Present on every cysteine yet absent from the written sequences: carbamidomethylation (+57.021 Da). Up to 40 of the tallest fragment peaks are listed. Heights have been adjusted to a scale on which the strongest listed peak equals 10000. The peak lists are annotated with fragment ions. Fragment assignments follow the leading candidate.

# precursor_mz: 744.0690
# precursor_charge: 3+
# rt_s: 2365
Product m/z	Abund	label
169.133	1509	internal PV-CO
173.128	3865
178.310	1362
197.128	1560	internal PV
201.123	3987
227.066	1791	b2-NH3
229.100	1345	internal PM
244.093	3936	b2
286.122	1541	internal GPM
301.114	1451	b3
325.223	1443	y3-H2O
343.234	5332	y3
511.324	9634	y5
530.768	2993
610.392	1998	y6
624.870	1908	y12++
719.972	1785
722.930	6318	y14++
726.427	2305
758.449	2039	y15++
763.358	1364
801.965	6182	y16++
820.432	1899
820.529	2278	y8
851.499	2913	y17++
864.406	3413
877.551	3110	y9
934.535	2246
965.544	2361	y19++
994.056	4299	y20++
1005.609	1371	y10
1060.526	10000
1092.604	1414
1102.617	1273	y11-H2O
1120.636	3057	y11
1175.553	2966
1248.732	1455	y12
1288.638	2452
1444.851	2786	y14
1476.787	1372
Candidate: DQGPMVSAPVKDQGPIVPAPVK
Certainty: secure, 99%
Formula: C99H164N26O30S; Precursor error: +1.1 ppm; Share of listed intensity explained: 63%; Bond coverage: 14 of 21; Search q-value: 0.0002; Protein: Microtubule-associated protein 6 (MAP6, Q96JE9); Position in protein: 594-615; Observed mass: 2229.185 Da

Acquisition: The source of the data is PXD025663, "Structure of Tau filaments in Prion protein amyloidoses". This sample is of Homo sapiens origin. Sample details: material: frontal cortex; clinical group: Alzheimer disease; extract: sarkosyl-insoluble Tau fraction. Digested with trypsin. Spectra from Orbitrap Fusion Lumos, fragmentation method HCD.